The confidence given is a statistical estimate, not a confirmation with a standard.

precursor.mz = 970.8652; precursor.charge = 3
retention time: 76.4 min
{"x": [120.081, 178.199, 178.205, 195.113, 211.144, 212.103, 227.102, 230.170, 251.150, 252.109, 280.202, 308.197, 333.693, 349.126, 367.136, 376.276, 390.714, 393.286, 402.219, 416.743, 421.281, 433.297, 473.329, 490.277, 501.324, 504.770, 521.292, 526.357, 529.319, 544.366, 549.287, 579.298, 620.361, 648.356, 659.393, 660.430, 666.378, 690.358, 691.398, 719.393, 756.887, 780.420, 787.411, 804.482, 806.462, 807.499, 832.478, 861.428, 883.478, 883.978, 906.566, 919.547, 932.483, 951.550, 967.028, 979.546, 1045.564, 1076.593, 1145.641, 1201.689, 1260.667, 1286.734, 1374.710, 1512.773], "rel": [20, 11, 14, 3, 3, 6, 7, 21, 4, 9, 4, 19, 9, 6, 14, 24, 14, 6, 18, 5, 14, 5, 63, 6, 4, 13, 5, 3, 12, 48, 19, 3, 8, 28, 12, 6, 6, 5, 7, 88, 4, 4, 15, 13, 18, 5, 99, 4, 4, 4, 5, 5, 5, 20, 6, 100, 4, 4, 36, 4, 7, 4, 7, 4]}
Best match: [TMT6plex]-GDFVALFPPLIHNDPEIFDAPK[TMT6plex] (confidence 99%)
Elemental formula: C133[13C]8H210N28[15N]2O36
Mass error: +0.2 ppm
Cleavages seen: 17 of 21
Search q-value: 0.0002
Taxon: Mus musculus
Matched peaks: {"120.081": "imm. F", "195.113": "int. PP", "211.144": "int. PL", "227.102": "int. PE", "230.170": "whole tag", "251.150": "int. IH", "252.109": "int. HN", "308.197": "int. PPL", "367.136": "int. HND", "376.276": "y1+", "402.219": "b2+", "421.281": "int. PPLI", "473.329": "y2+", "521.292": "a3+", "526.357": "y3-H2O+", "544.366": "y3+", "549.287": "b3+", "620.361": "a4+", "648.356": "b4+", "659.393": "y4+", "690.358": "int. PLIHND", "691.398": "a5+", "719.393": "b5+", "804.482": "a6+", "806.462": "y5+", "832.478": "b6+", "883.478": "b14++", "883.978": "b14++ iso1", "919.547": "y6+", "951.550": "a7+", "979.546": "b7+", "1076.593": "b8+", "1145.641": "y8+", "1260.667": "y9+", "1286.734": "b10+", "1374.710": "y10+"}

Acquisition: Sample: Mus musculus. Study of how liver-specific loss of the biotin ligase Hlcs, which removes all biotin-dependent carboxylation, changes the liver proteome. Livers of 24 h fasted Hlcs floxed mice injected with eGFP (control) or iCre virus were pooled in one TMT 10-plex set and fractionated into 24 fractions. Sample details: run type: fraction series; material: liver; genotype: Hlcs floxed; time: 24 h fasted; tmt mix: eGFP-injected control and iCre-injected Hlcs liver knockout; fraction: 10. Protein digestion was performed with trypsin. Tandem mass spectra were obtained on Orbitrap Fusion Lumos by means of HCD fragmentation.